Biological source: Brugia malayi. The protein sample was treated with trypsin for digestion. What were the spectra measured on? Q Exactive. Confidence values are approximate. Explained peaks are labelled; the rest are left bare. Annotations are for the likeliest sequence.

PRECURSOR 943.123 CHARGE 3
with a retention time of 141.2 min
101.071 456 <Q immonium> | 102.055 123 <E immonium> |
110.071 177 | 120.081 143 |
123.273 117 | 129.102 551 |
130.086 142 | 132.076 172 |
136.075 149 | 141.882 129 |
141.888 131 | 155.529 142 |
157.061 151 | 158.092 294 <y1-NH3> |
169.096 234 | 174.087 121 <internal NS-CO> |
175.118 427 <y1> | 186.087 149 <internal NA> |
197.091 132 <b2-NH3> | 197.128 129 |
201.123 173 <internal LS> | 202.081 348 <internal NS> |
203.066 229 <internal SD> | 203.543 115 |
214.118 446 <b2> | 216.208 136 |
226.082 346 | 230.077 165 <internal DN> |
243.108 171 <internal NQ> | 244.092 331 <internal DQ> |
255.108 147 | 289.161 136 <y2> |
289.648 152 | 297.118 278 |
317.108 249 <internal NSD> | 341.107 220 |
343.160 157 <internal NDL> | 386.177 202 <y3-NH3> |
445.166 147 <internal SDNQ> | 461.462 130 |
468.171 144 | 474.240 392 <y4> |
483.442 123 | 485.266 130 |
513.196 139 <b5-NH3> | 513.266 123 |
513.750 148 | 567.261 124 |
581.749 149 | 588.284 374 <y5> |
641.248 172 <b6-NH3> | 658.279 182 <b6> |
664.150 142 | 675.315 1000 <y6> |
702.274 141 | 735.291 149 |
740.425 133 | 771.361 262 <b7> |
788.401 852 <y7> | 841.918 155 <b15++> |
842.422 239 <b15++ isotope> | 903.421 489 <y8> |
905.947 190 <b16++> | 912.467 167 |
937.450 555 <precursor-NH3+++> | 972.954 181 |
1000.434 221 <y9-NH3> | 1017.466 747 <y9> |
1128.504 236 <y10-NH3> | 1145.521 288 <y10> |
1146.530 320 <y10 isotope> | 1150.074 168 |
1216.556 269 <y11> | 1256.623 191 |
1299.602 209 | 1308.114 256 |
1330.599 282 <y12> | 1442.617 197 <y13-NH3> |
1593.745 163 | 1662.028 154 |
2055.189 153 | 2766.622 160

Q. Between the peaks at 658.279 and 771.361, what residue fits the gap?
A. Taking the difference yields 113.082, in agreement with leucine or isoleucine (L/I), residue mass 113.084.

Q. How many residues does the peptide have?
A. The peptide is 25 residues long.

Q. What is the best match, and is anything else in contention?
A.
  VNSDNQILKDQLENAQNDLSNANNR 99%

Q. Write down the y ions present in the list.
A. y1, y2, y4, y5, y6, y7, y8, y9, y10, y11 and y12.

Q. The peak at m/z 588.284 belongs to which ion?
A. Peak at m/z 588.284, assigned y5: the last 5 residues (NANNR), charge 1+.

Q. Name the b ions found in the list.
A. b2, b6, b7, b15 and b16.

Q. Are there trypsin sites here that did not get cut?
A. Yes: after K9 (1 in all).